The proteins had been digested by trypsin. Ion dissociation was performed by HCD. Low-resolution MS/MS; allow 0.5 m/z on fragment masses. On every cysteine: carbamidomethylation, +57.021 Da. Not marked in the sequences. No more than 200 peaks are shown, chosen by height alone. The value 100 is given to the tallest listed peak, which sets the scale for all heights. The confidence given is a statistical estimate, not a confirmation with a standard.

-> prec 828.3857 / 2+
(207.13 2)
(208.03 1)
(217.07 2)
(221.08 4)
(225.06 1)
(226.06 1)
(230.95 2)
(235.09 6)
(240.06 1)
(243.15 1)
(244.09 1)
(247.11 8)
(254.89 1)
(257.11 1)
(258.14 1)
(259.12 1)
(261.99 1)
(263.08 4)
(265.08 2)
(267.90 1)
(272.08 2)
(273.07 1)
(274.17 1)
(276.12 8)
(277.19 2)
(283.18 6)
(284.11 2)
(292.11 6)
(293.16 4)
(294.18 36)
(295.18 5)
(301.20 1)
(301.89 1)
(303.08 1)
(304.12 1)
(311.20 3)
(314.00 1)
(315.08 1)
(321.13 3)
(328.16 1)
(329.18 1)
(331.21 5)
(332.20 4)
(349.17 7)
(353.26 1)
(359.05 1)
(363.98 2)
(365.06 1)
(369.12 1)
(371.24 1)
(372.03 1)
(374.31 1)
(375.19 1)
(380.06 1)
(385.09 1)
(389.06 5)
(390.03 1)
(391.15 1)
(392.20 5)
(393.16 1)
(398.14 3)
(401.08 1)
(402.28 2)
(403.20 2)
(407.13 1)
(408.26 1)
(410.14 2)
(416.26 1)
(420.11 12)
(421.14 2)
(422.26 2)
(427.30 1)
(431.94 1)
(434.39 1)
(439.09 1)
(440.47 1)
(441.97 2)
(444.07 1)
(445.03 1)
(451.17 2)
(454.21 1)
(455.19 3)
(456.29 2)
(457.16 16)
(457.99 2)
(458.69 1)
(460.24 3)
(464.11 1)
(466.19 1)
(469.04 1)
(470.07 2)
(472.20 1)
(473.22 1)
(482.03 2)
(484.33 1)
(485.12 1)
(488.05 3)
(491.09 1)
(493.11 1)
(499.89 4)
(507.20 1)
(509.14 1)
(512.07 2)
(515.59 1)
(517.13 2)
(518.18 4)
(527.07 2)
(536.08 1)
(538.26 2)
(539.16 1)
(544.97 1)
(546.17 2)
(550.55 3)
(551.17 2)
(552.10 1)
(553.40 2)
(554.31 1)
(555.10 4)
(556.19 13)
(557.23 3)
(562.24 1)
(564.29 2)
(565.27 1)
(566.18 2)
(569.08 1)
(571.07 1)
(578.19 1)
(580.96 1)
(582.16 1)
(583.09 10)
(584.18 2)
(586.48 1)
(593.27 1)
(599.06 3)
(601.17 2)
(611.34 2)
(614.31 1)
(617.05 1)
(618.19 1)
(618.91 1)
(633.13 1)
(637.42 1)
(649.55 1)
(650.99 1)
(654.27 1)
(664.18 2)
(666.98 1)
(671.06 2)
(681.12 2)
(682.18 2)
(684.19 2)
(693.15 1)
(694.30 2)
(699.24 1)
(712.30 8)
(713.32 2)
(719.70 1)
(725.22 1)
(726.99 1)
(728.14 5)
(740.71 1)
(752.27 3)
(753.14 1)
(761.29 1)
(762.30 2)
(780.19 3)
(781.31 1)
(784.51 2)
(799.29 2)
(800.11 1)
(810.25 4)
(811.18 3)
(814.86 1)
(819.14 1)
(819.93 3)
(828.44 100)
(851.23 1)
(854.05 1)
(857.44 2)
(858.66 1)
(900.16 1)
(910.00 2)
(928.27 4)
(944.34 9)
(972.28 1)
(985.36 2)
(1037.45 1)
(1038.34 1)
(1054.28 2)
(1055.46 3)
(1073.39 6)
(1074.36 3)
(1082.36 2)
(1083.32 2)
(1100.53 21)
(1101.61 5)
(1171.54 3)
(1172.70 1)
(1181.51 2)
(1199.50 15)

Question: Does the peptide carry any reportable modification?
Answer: No modification to report.

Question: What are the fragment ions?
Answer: y2 = 294.18, b10 = 1100.53, y3 = 457.16, b11 = 1199.50, y4 = 556.19, b4 = 420.11, b5 = 583.09, y8 = 944.34, y2-18 = 276.12, b6 = 712.30, b3 = 349.17, y9 = 1073.39, b10 13C = 1101.61, a4 = 392.20, b3-18 = 331.21, y6 = 728.14, a5 = 555.10, b8 = 928.27, y4 13C = 557.23, y9 13C = 1074.36, a3 = 321.13, y9-18 = 1055.46, b7 = 799.29, b9 = 985.36, b4 13C = 421.14, b5 13C = 584.18, b5-17 = 566.18, b6 13C = 713.32, y3 13C = 457.99, b7 13C = 800.11

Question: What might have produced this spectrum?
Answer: KGYAYESEGDVYFK
Estimated probability: 99%

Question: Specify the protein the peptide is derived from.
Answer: Cysteine--tRNA ligase (cysS, Q06752), residues 132 to 145.

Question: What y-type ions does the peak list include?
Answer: y2, y3, y4, y6, y8 and y9.